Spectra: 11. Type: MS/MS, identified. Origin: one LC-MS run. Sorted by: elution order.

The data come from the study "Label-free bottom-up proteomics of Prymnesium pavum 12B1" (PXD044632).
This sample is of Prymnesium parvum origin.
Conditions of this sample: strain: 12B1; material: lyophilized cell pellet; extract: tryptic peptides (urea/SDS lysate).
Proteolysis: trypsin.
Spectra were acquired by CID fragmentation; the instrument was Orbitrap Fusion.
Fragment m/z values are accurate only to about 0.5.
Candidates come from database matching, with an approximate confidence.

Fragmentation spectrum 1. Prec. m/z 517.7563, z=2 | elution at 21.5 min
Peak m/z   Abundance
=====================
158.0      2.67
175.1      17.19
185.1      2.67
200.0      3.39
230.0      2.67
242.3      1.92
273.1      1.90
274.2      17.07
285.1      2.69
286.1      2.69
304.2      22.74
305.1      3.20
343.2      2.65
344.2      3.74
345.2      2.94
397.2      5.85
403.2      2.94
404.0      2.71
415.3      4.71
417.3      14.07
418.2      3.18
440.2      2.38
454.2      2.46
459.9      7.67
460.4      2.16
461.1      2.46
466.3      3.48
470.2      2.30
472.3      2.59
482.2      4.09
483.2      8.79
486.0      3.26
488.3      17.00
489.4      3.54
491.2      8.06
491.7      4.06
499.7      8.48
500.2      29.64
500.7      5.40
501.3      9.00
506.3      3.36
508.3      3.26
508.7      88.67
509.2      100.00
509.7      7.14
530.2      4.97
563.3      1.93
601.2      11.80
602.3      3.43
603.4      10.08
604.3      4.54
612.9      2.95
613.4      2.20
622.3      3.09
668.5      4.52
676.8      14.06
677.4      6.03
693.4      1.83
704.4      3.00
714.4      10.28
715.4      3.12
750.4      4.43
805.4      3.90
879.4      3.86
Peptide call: QTTTDAIER (0.99)
Annotation: 175.1 is y(1) +R | 304.2 is y(2) +E | 417.3 is y(3) +I | 488.3 is y(4) +A | 603.4 is y(5) +D | 704.4 is y(6) +T | 805.4 is y(7) +T | 403.2 is y(7) 2+ | 415.3 is b(4)-NH3 | 530.2 is b(5)-NH3 | 601.2 is b(6)-NH3 | 714.4 is b(7)-NH3 | 509.2 is precursor-H2O 2+ | 418.2 is y(3) 13C | 489.4 is y(4) 13C | 602.3 is b(6)-NH3 13C | 604.3 is y(5) 13C | 715.4 is b(7)-NH3 13C

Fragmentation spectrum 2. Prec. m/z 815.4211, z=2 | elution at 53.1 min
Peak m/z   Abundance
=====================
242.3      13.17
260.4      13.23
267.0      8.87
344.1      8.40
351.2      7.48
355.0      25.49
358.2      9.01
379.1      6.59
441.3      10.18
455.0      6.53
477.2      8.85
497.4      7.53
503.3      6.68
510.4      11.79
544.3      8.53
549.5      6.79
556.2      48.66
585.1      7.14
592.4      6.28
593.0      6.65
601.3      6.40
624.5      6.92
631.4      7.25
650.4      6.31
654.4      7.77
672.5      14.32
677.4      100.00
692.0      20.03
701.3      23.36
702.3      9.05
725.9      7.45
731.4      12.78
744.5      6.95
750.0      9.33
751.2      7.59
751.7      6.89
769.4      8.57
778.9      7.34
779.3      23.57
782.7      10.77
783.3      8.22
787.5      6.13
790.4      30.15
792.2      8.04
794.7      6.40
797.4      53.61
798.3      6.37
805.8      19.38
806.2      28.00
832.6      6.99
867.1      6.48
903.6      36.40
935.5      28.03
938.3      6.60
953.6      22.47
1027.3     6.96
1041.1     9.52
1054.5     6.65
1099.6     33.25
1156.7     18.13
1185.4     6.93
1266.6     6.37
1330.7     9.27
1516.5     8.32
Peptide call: EVASSGPVLIGSSNQGK (0.99)
Annotation: 677.4 is y(7) | 790.4 is y(8) +I | 903.6 is y(9) +L | 1099.6 is y(11) +PV | 1156.7 is y(12) +G | 1330.7 is y(14) +SS | 701.3 is y(15) 2+ +A | 953.6 is b(10) | 935.5 is b(10)-H2O | 503.3 is a(6) | 806.2 is precursor-H2O 2+

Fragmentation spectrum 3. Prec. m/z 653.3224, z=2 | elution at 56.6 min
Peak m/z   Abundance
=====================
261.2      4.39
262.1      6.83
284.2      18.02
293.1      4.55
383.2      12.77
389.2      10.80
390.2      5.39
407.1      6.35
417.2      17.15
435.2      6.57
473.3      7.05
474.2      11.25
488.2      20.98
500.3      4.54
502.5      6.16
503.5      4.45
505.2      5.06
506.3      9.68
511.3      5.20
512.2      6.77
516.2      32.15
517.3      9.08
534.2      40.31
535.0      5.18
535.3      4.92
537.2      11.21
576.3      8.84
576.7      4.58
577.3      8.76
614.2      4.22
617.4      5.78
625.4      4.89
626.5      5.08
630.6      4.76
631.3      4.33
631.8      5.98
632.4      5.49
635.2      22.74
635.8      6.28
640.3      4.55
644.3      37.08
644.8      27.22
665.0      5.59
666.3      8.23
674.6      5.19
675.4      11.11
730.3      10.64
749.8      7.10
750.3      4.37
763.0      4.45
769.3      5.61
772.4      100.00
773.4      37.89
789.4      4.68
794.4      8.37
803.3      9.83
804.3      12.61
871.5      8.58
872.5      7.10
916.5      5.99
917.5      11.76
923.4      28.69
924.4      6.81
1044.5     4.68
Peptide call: ETGFVPVATNDR (0.90)
Annotation: 505.2 is y(4) | 576.3 is y(5) +A | 675.4 is y(6) +V | 772.4 is y(7) +P | 871.5 is y(8) +V | 435.2 is b(4) | 534.2 is b(5) +V | 631.3 is b(6) +P | 730.3 is b(7) +V | 488.2 is y(4)-NH3 | 417.2 is b(4)-H2O | 516.2 is b(5)-H2O | 506.3 is a(5) | 644.3 is precursor-H2O 2+ | 517.3 is b(5)-H2O 13C | 773.4 is y(7) 13C

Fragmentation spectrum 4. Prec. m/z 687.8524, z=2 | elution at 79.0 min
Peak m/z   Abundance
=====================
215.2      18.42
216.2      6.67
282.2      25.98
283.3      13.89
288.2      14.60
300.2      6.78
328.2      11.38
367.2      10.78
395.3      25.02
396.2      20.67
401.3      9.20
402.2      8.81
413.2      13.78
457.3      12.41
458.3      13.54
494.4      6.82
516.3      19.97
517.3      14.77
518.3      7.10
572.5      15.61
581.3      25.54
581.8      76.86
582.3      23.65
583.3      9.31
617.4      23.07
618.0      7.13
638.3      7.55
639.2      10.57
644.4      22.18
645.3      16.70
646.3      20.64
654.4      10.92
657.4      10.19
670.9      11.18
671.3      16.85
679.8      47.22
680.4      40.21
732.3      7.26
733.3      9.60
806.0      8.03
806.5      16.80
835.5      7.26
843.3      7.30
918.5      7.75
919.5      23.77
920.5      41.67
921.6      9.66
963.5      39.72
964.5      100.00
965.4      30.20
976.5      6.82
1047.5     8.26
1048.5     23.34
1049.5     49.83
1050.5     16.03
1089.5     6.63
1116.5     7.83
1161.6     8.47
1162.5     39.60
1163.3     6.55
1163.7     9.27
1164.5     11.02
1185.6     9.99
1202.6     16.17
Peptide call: TLLENC(+57.02)GADIIR (0.90)
Annotation: 288.2 is y(2) +IR | 401.3 is y(3) +I | 516.3 is y(4) +D | 644.4 is y(6) +GA | 918.5 is y(8) +NC(+57.02) | 1047.5 is y(9) +E | 215.2 is b(2) +TL | 328.2 is b(3) +L | 457.3 is b(4) +E | 300.2 is a(3) | 679.8 is precursor-NH3 2+

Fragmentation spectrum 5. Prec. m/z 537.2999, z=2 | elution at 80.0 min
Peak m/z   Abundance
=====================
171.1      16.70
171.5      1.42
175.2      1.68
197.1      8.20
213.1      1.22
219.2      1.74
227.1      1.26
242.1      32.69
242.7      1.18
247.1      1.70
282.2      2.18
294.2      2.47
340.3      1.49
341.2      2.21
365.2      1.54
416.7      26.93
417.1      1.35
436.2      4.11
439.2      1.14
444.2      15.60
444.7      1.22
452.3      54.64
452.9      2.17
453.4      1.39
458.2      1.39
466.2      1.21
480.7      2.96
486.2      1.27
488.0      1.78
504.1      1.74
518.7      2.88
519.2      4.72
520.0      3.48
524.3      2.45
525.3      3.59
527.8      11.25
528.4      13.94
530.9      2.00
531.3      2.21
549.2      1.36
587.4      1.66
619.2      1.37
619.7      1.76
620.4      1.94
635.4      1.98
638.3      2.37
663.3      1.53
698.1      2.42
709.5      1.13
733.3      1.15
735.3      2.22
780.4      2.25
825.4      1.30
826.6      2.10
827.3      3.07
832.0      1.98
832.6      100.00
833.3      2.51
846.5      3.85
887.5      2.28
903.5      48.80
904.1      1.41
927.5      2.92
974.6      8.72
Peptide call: VAAPDALAAFK (0.99)
Annotation: 294.2 is y(2) +FK | 735.3 is y(7) | 832.6 is y(8) +P | 416.7 is y(8) 2+ | 903.5 is y(9) +A | 452.3 is y(9) 2+ | 974.6 is y(10) +A | 171.1 is b(2) +VA | 242.1 is b(3) +A | 525.3 is b(6) +PDA | 638.3 is b(7) +L | 780.4 is b(9) +AA | 927.5 is b(10) +F | 531.3 is y(5)-H2O | 528.4 is precursor-H2O 2+

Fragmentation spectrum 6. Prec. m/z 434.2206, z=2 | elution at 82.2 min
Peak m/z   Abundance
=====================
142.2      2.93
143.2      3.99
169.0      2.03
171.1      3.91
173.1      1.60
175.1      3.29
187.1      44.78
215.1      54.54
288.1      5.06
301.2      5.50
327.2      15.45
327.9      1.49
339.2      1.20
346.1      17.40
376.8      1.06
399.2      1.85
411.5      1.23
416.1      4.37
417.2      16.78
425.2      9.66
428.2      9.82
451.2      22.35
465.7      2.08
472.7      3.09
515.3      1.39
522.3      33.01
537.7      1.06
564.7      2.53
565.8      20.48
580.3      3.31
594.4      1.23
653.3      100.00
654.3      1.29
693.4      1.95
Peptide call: DVMAYLR (0.99)
Annotation: 175.1 is y(1) +R | 288.1 is y(2) +L | 451.2 is y(3) +Y | 522.3 is y(4) +A | 653.3 is y(5) +M | 327.2 is y(5) 2+ | 215.1 is b(2) +DV | 346.1 is b(3) +M | 417.2 is b(4) +A | 580.3 is b(5) +Y | 399.2 is b(4)-H2O | 187.1 is a(2) | 425.2 is precursor-H2O 2+ | 654.3 is y(5) 13C

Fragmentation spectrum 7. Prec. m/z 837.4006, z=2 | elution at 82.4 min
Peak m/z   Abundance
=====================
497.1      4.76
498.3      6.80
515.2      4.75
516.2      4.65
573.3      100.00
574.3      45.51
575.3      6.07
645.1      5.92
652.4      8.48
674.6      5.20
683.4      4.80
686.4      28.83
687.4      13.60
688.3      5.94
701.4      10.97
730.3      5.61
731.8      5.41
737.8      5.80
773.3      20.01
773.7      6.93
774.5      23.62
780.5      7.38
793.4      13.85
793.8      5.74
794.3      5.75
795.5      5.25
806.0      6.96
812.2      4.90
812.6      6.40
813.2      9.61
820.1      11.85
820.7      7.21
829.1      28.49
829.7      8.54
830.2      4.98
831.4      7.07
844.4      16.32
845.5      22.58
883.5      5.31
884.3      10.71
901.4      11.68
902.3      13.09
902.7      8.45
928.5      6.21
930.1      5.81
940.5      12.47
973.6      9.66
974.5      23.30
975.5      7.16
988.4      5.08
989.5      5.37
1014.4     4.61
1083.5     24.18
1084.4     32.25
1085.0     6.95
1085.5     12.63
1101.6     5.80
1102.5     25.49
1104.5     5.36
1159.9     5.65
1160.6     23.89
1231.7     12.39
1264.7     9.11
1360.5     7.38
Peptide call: SQVEAWEASLPAEEK (0.99)
Annotation: 573.3 is y(5) | 686.4 is y(6) +L | 773.3 is y(7) +S | 844.4 is y(8) +A | 973.6 is y(9) +E | 515.2 is b(5) | 701.4 is b(6) +W | 901.4 is b(8) +EA | 988.4 is b(9) +S | 1101.6 is b(10) +L | 498.3 is b(5)-NH3 | 683.4 is b(6)-H2O | 883.5 is b(8)-H2O | 1083.5 is b(10)-H2O | 1084.4 is b(10)-NH3 | 574.3 is y(5) 13C | 687.4 is y(6) 13C

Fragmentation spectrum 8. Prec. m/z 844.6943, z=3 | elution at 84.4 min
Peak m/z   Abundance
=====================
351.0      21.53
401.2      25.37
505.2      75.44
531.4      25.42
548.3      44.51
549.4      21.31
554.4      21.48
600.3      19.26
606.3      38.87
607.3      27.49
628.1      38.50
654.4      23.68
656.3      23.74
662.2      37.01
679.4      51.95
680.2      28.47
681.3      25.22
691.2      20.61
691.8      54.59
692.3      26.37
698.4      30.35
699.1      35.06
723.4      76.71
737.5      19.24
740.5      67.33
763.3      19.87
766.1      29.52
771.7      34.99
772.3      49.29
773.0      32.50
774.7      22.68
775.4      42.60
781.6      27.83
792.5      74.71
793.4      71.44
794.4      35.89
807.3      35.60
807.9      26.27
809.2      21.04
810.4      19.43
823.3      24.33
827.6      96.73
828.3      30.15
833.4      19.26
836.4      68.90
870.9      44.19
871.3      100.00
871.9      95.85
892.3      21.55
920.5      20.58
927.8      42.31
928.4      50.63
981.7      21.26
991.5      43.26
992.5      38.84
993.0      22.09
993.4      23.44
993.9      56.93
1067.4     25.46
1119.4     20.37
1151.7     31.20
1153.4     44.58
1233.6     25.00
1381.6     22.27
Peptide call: SNQAFMIQAC(+57.02)PTSC(+57.02)GLC(+57.02)TPTC(+57.02)K (0.90)
Annotation: 505.2 is y(4) | 606.3 is y(5) +T | 1381.6 is y(12) | 691.8 is y(12) 2+ | 771.7 is y(13) 2+ +C(+57.02) | 871.3 is y(15) 2+ +QA | 927.8 is y(16) 2+ +I | 993.0 is y(17) 2+ +M | 401.2 is b(4) | 548.3 is b(5) +F | 679.4 is b(6) +M | 792.5 is b(7) +I | 920.5 is b(8) +Q | 991.5 is b(9) +A | 827.6 is b(15) 2+ | 775.4 is b(7)-NH3 | 549.4 is b(5) 13C | 680.2 is b(6) 13C

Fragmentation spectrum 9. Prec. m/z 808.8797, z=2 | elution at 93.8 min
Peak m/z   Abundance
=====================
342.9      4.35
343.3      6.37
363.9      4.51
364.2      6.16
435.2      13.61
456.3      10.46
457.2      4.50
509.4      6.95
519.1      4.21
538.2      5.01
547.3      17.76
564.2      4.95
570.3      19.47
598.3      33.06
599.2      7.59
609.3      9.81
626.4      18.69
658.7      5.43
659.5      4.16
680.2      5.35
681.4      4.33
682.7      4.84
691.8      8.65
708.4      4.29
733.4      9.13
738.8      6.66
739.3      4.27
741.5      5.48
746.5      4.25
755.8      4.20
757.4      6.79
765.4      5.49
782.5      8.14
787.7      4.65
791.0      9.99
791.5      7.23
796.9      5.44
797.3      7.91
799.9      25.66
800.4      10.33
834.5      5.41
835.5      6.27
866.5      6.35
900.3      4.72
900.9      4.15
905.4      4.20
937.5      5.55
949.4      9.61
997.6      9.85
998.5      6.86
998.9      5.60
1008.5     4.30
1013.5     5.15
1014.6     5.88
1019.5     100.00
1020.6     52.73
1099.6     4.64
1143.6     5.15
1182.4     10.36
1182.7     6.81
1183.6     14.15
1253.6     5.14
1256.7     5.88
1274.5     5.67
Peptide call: YAEAYPELAAEFSR (0.99)
Annotation: 538.2 is y(4) | 609.3 is y(5) +A | 680.2 is y(6) +A | 1019.5 is y(9) +PEL | 1182.7 is y(10) +Y | 1253.6 is y(11) +A | 691.8 is y(12) 2+ +E | 364.2 is b(3) +YAE | 435.2 is b(4) +A | 598.3 is b(5) +Y | 937.5 is b(8) +PEL | 1008.5 is b(9) +A | 905.4 is y(8)-NH3 | 570.3 is a(5) | 799.9 is precursor-H2O 2+ | 599.2 is b(5) 13C | 1020.6 is y(9) 13C

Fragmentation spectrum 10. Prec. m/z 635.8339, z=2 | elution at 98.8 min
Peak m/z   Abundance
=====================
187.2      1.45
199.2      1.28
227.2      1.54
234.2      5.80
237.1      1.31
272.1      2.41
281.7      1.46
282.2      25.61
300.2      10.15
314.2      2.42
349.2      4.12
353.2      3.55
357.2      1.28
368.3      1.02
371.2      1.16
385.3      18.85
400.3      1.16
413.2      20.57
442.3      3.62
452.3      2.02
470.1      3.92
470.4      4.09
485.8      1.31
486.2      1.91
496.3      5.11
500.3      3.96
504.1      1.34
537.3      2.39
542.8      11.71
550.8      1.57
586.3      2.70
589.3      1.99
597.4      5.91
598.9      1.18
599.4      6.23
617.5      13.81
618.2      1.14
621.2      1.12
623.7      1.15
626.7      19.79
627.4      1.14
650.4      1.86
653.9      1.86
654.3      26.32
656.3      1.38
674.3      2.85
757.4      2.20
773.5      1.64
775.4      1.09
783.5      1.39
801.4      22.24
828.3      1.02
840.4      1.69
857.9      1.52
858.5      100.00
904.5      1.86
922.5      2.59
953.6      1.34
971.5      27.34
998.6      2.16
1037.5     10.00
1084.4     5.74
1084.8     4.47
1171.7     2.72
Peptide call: VSLIGFGTFDSK (0.99)
Annotation: 234.2 is y(2) +SK | 349.2 is y(3) +D | 496.3 is y(4) +F | 597.4 is y(5) +T | 654.3 is y(6) +G | 801.4 is y(7) +F | 858.5 is y(8) +G | 971.5 is y(9) +I | 1084.4 is y(10) +L | 542.8 is y(10) 2+ | 1171.7 is y(11) +S | 586.3 is y(11) 2+ | 300.2 is b(3) +VSL | 413.2 is b(4) +I | 470.4 is b(5) +G | 617.5 is b(6) +F | 674.3 is b(7) +G | 922.5 is b(9) +TF | 1037.5 is b(10) +D | 282.2 is b(3)-H2O | 452.3 is b(5)-H2O | 599.4 is b(6)-H2O | 757.4 is b(8)-H2O | 272.1 is a(3) | 385.3 is a(4) | 442.3 is a(5) | 626.7 is precursor-H2O 2+

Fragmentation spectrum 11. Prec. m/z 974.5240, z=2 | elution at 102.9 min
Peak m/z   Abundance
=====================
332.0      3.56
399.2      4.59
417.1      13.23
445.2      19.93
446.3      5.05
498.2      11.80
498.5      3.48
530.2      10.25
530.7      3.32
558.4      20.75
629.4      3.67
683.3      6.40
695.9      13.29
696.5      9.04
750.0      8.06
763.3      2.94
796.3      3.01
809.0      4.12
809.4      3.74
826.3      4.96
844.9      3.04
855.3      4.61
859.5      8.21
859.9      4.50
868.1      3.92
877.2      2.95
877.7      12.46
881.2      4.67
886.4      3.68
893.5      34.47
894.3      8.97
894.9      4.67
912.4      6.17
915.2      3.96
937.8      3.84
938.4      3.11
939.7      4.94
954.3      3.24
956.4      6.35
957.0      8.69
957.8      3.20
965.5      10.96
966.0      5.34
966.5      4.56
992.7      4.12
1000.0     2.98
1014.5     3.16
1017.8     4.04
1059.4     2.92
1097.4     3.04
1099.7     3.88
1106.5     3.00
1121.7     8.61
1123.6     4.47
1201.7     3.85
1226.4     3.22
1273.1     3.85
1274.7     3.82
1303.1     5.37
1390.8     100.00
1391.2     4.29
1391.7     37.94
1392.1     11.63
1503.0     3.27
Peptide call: (-17.03)-QGYLIPTAEVPITNLHAK (0.90)
Annotation: 683.3 is y(6) | 893.5 is y(8) +PI | 992.7 is y(9) +V | 1121.7 is y(10) +E | 1390.8 is y(13) +PTA | 695.9 is y(13) 2+ | 809.0 is y(15) 2+ +LI | 332.0 is b(3) +(-17.03)-QGY | 445.2 is b(4) +L | 558.4 is b(5) +I | 956.4 is b(9) | 809.4 is b(8)-H2O | 938.4 is b(9)-H2O | 417.1 is a(4) | 530.2 is a(5) | 965.5 is precursor-H2O 2+ | 446.3 is b(4) 13C